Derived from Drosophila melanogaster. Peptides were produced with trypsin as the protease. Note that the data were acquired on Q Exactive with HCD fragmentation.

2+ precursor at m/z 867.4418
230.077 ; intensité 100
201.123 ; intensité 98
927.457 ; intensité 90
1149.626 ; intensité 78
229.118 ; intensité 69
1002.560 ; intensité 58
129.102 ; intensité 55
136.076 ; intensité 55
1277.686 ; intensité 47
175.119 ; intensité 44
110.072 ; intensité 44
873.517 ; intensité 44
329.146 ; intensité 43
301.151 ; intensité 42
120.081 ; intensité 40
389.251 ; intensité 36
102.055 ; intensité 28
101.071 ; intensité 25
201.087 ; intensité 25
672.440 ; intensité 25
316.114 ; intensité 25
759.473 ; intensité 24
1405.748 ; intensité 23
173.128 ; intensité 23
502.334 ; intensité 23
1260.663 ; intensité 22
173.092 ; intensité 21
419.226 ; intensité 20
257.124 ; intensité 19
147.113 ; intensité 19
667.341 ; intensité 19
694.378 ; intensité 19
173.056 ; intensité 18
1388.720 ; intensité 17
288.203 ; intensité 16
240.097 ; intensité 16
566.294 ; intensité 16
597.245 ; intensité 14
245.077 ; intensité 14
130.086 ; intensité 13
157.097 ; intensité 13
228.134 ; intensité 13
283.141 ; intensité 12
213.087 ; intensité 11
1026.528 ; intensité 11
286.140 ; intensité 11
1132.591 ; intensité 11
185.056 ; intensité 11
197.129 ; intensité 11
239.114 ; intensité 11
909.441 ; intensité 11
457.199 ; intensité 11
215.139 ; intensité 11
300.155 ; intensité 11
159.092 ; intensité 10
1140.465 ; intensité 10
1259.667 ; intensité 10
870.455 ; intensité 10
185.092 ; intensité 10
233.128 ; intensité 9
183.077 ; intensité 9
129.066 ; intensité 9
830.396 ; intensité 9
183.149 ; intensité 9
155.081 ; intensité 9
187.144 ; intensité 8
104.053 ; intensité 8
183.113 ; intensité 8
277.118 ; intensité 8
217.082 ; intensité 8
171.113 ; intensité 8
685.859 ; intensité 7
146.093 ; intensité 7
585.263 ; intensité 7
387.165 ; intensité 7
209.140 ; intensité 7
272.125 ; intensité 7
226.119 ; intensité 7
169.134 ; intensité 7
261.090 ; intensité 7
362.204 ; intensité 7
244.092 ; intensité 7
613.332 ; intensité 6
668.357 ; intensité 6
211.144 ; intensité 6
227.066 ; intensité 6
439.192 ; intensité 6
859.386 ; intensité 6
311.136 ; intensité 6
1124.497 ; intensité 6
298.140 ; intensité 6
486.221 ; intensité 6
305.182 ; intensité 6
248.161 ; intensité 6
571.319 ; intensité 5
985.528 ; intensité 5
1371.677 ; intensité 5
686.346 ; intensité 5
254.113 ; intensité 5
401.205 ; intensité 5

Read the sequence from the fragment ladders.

A precursor at m/z 867.4418 with charge 2+ means a neutral mass of 1732.869 Da.

Reading from the C-terminal end, the y series starts at water plus a proton (19.018):
y1 175.119: +156.101 = R
y2 288.203: +113.084 = L/I
y3 389.251: +101.048 = T
y4 502.334: +113.083 = L/I
y6 672.440: +170.106 = maybe A + V, or G + L/I; order not shown
y7 759.473: +87.033 = S
y8 873.517: +114.044 = N
y9 1002.560: +129.043 = E
y10 1149.626: +147.066 = F
y11 1277.686: +128.060 = Q
y12 1405.748: +128.062 = Q
From the end of the y ladder to the whole peptide (MH+): 328.13 = a gap, left open

b ladder as read from the N-terminus, with a proton (1.007) as the base:
b2 173.056: +172.049 = maybe D + G; order not shown
b3 230.077: +57.021 = G
b4 329.146: +99.069 = V
b6 585.263: +256.117 = perhaps Q + Q

What the steps support is [172.049 Da]GVQQFENS[170.106 Da]LTLR; they leave the rest open. Each L may be isoleucine.

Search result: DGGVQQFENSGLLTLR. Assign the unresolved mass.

172.049 = DG (calculated 172.048)
170.106 = GL (calculated 170.106)
Total: 1732.874 Da calculated, 1732.869 Da from the precursor.

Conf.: almost certain, 99%
Interpreted peaks:
m/z 230.077: b3
m/z 1149.626: y10
m/z 1002.560: y9
m/z 1277.686: y11
m/z 175.119: y1
m/z 873.517: y8
m/z 329.146: b4
m/z 301.151: a4
m/z 120.081: imm. F
m/z 389.251: y3
m/z 102.055: imm. E
m/z 101.071: imm. Q
m/z 672.440: y6
m/z 759.473: y7
m/z 1405.748: y12
m/z 502.334: y4
m/z 1260.663: y11-17
m/z 173.056: b2
m/z 1388.720: y12-17
m/z 288.203: y2
m/z 1132.591: y10-17
m/z 1259.667: y11-18
m/z 585.263: b6
m/z 439.192: b5-18
m/z 311.136: b4-18
m/z 985.528: y9-17